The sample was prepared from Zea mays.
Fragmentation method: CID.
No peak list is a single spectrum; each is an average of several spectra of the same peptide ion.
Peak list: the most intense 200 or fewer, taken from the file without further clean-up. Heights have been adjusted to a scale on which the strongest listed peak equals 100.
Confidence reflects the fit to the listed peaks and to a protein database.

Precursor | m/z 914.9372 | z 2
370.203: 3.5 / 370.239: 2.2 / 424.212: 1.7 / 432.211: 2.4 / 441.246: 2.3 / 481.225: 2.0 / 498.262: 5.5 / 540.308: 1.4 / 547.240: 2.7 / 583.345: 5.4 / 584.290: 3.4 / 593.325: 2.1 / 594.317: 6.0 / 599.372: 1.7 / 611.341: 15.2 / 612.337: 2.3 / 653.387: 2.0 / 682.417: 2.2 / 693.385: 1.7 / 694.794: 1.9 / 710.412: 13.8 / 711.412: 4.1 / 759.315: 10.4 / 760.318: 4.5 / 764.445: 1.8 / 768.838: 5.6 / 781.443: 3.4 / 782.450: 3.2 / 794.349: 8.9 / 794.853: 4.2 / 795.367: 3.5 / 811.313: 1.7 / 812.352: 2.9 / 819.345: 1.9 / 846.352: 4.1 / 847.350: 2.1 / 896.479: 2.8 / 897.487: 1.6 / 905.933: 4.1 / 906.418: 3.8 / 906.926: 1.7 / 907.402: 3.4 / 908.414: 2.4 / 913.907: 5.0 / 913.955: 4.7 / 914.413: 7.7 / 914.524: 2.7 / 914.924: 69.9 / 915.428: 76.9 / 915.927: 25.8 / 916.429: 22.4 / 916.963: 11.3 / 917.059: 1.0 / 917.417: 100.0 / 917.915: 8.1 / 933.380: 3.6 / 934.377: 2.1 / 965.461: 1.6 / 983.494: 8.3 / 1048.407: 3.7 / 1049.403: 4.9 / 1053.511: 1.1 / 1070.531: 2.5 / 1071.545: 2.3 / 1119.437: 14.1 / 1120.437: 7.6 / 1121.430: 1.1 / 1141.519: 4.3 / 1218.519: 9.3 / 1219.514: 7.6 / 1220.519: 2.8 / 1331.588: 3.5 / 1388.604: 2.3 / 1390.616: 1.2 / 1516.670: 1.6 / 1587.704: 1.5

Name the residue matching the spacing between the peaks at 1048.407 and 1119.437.
Peak-to-peak difference 71.030; matches alanine (A), residue mass 71.037.

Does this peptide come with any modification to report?
No, there is none to report.

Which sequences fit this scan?
LQAGAGIVADSSPDDEQR (0.99)

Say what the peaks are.
ion	m/z
b4+	370.203
b5-NH3+	424.212
y3+	432.211
b5+	441.246
b6-NH3+	481.225
b6+	498.262
y4+	547.240
a7+	583.345
b7-H2O+	593.325
b7-NH3+	594.317
b7+	611.341
b7+ isotope	612.337
a8+	682.417
b8-NH3+	693.385
y13++	694.794
b8+	710.412
b8+ isotope	711.412
y6+	759.315
y6+ isotope	760.318
b9+	781.443
b9+ isotope	782.450
y16++	794.349
y16++ isotope	794.853
y16++ 2nd isotope	795.367
y7+	846.352
y7+ isotope	847.350
b10+	896.479
b10+ isotope	897.487
precursor-H2O++	905.933
precursor-NH3++	906.418
precursor-NH3++ isotope	906.926
precursor++	914.924
precursor++ isotope	915.428
precursor++ 2nd isotope	915.927
precursor++ 3rd isotope	916.429
y8+	933.380
y8+ isotope	934.377
b11+	983.494
y9+	1048.407
y9+ isotope	1049.403
b12-NH3+	1053.511
b12+	1070.531
b12+ isotope	1071.545
y10+	1119.437
y10+ isotope	1120.437
y10+ 2nd isotope	1121.430
y11+	1218.519
y11+ isotope	1219.514
y11+ 2nd isotope	1220.519
y12+	1331.588
y13+	1388.604
y15+	1516.670
y16+	1587.704

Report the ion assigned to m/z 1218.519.
mz=1218.519; ion=y11+; description=the last 11 residues (VADSSPDDEQR), charge 1+

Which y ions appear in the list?
y3, y4, y6, y7, y8, y9, y10, y11, y12, y13, y15 and y16.

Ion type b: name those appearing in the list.
b4, b5, b6, b7, b8, b9, b10, b11 and b12.